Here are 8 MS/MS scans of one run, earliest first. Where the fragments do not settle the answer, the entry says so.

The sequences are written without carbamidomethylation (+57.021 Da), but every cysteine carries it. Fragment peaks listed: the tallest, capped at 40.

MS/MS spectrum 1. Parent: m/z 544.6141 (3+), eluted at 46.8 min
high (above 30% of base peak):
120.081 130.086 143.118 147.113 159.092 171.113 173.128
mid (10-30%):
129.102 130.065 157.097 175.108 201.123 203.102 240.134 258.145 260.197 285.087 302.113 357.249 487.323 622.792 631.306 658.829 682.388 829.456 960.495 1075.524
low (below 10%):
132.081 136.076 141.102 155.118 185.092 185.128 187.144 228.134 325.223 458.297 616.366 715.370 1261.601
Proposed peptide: TTLAESMLFEAGVIK and a sodium ion in place of a proton (+21.982 Da), position not fixed by the fragments - 40%
Neutral mass: 1630.820 Da
Explained peaks:
- y1-NH3+, 130.09
- y1+, 147.11
- imm(F), 120.08
- y1-H2O+, 129.10
- a2+, 175.11
- y2+, 260.20
- b2+, 203.10
- y12++, 658.83
- y5+, 487.32
- b2-H2O+, 185.09
- y13++, 715.37
- int. AGV, 228.13

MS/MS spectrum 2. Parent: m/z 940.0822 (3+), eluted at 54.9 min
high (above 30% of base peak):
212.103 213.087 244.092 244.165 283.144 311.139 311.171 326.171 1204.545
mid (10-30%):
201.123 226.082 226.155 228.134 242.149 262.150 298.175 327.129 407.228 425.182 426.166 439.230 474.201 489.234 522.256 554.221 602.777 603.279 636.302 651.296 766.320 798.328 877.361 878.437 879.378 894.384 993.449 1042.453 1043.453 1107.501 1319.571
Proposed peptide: unknown
Neutral mass: 2817.225 Da

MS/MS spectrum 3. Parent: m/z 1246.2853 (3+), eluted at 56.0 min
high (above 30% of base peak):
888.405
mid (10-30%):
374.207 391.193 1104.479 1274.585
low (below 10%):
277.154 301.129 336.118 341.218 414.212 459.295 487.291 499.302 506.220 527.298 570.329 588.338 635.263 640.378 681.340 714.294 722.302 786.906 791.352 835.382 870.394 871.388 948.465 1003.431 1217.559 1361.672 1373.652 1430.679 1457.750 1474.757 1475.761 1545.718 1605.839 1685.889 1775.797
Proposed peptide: LLNWIKEEYGDIPIYITEN[Deamidated]GVGLTDPGVEDTDR as its M+1 isotope - 90%
Calculated monoisotopic mass: 3734.8203 Da | Matched intensity: 85% | Neutral mass: 3735.834 Da (M+1 peak) | Order not shown by the fragments: L1-N3, K6-D11, P13-I16, T17-N19, G27-V28, T31-R33
Explained peaks:
- y8+, 888.41
- y12+, 1274.59
- int. PIY, 374.21
- y3+, 391.19
- y10+, 1104.48
- b12+ M+1, 1475.76
- b12+, 1474.76
- y5+, 635.26
- b3+, 341.22
- y4+, 506.22
- b4+, 527.30
- b11+, 1361.67
- y9+, 1003.43
- b11++, 681.34
- y14+, 1430.68
- int. LNW, 414.21
- a4+, 499.30
- y11+, 1217.56
- y17+, 1775.80
- y13+, 1373.65
- int. IPIY, 487.29
- int. IY, 277.15
- b5+, 640.38
- y7+, 791.35
- y8-H2O+, 870.39
- int. YGD, 336.12
- int. PIYIT, 588.34
- int. NW, 301.13

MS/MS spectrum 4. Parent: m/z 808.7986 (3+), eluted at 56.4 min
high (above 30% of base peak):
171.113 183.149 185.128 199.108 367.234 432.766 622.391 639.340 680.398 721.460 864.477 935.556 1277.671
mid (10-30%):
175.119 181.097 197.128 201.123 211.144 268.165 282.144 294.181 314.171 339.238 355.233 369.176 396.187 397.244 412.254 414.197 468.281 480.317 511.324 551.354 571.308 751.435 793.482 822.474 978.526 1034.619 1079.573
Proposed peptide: VAE[Methyl]PIGLVAAVIPTTNPTSTAIFK - 35%
Neutral mass: 2423.374 Da
Explained peaks:
- y12+, 1277.67
- y8+, 864.48
- y12++, 639.34
- b10+, 935.56
- b2+, 171.11
- int. PIGLV, 480.32
- y2+, 294.18
- int. PIGLVA, 551.35
- int. PTTN, 414.20
- b8+, 793.48
- int. PIG, 268.17
- b3+, 314.17
- y9+, 978.53
- int. LVAA, 355.23
- int. PTSTAI, 571.31
- b11+, 1034.62
- y10+, 1079.57

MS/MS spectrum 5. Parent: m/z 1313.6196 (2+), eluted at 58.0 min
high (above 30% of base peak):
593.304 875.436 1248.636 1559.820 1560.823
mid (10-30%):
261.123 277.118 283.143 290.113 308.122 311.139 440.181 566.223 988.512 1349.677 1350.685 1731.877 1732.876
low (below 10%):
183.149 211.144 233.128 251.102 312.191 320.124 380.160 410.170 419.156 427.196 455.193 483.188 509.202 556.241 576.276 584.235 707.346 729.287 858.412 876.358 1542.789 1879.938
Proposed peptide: GSYFEYFGDPLTPYLPANPSSFR as its M+1 isotope - 99%
Calculated monoisotopic mass: 2624.2224 Da | Matched intensity: 96% | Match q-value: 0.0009 | Neutral mass: 2625.225 Da (M+1 peak) | Order not shown by the fragments: G1-Y3, Y6-F7, G8-D9, P10-L11, P13-Y14, P16-A17, P19-R23
Explained peaks:
- y8+, 875.44
- y14+ M+1, 1560.82
- y11+, 1248.64
- y14+, 1559.82
- y5+, 593.30
- int. YF-CO, 283.14
- b3-H2O+, 290.11
- int. YFE, 440.18
- int. FE, 277.12
- int. YF, 311.14
- y16+ M+1, 1732.88
- y12+ M+1, 1350.69
- b3+, 308.12
- y12+, 1349.68
- y9+, 988.51
- y16+, 1731.88
- int. PY, 261.12
- b5-H2O+, 566.22
- int. PLT, 312.19
- y8-NH3+, 858.41
- int. PL-CO, 183.15
- b5+, 584.24
- int. PL, 211.14
- int. YFGD, 483.19
- y6+, 707.35
- int. FGD, 320.12
- b4+, 455.19
- y5-NH3+, 576.28
- int. PY-CO, 233.13
- int. SY, 251.10
- a4+, 427.20
- a5+, 556.24
- b6-H2O+, 729.29
- b7-H2O+, 876.36
- y14-NH3+, 1542.79

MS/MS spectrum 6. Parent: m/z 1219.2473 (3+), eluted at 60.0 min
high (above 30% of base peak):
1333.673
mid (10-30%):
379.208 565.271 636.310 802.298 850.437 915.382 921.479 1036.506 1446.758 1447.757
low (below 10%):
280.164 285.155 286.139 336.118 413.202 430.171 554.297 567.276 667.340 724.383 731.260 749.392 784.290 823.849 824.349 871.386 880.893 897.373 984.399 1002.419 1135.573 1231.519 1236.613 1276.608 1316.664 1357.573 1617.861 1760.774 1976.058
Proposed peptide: EYHEGDAISLDGSTGNIYDGIIPTVDATIAGEFGR as its M+2 isotope - 50%; alternatively EYHEGDAISLDGSTGN[Deamidated]IYDGIIPTVDATIAGEFGR as its M+1 isotope - 45%
Neutral mass: 3654.720 Da (M+2 peak)
Explained peaks for the first candidate:
- y13+, 1333.67
- y9+, 921.48
- y6+, 636.31
- y14+ M+1, 1447.76
- y14+, 1446.76
- b8+, 915.38
- y10+, 1036.51
- b7+, 802.30
- y5+, 565.27
- y3+, 379.21
- y8+, 850.44
- int. YDG, 336.12
- y13++, 667.34
- int. PTVD, 413.20
- y11+, 1135.57
- b9+, 1002.42
- y7+, 749.39
- b6+, 731.26
- b8-H2O+, 897.37
- b3+, 430.17
- b9-H2O+, 984.40
- int. LDG, 286.14
- b16++ M+1, 824.35
- y12+, 1236.61
- b17-H2O++, 871.39
- int. GNI, 285.16
- b7-H2O+, 784.29
- b16++, 823.85

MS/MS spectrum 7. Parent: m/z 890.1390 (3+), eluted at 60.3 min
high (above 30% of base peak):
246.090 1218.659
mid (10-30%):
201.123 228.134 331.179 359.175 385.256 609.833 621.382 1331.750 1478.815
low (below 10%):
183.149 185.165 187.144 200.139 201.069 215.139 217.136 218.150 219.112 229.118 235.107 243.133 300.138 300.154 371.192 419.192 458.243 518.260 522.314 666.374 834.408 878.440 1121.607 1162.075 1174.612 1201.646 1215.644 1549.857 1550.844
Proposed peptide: GGMIVDVFGIEAFLPGSQIDVHPIR as its M+1 isotope - 90%
Calculated monoisotopic mass: 2666.3890 Da | Matched intensity: 76% | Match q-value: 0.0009 | Neutral mass: 2667.395 Da (M+1 peak) | Order not shown by the fragments: G1-M3, D6-E11, G16-D20, P23-R25
Explained peaks:
- y11+, 1218.66
- b3+, 246.09
- y11++, 609.83
- y5+, 621.38
- y3+, 385.26
- b4+, 359.18
- y12+, 1331.75
- int. ID-CO, 201.12
- a4+, 331.18
- y13+, 1478.82
- int. GIEA, 371.19
- int. IE-CO, 215.14
- int. DVFG, 419.19
- y4+, 522.31
- int. ID, 229.12
- y14+, 1549.86
- y10+, 1121.61
- b5+, 458.24
- int. GIE, 300.15
- y12++, 666.37
- int. AF, 219.11
- y11-NH3+, 1201.65
- int. IE, 243.13

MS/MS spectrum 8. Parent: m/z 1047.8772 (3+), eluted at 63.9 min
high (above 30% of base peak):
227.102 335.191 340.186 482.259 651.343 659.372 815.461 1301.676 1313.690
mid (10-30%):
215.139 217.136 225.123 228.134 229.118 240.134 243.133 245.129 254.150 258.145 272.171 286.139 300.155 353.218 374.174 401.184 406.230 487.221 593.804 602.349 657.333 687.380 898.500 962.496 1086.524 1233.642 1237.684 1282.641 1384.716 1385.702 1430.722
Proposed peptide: ELGVTPMATWVAGALGGVEPEIM[Oxidation]GVGPVASTK as its M+1 isotope - 90%
Calculated monoisotopic mass: 3139.5934 Da | Matched intensity: 79% | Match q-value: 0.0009 | Neutral mass: 3140.610 Da (M+1 peak) | Order not shown by the fragments: E1-L2, V4-W10, V11-V18, P20-I22, G24-V25, P27-V28, S30-K32
Explained peaks:
- y7+, 659.37
- y13+, 1301.68
- int. EP, 227.10
- y13++, 651.34
- y9+, 815.46
- int. PEI, 340.19
- b5-H2O+, 482.26
- y3+, 335.19
- y4+, 406.23
- y6+, 602.35
- y13-CH4SO+, 1237.68
- y10+, 962.50
- int. VGPV, 353.22
- a2+, 215.14
- int. GVT, 258.15
- b3+, 300.16
- b2+, 243.13
- int. VGP, 254.15
- int. VAG, 228.13
- y10-CH4SO+, 898.50
- int. GVT-H2O, 240.13
- b2-H2O+, 225.12
- int. VE, 229.12
- int. PEIM[Oxidation], 487.22
- int. GVE, 286.14
- y12-H2O++, 593.80
- y14+, 1430.72
- int. TPMA, 401.18
- b10+, 1086.52

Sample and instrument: Enzymatic digestion was performed using trypsin. Acquisition: HCD on Q Exactive.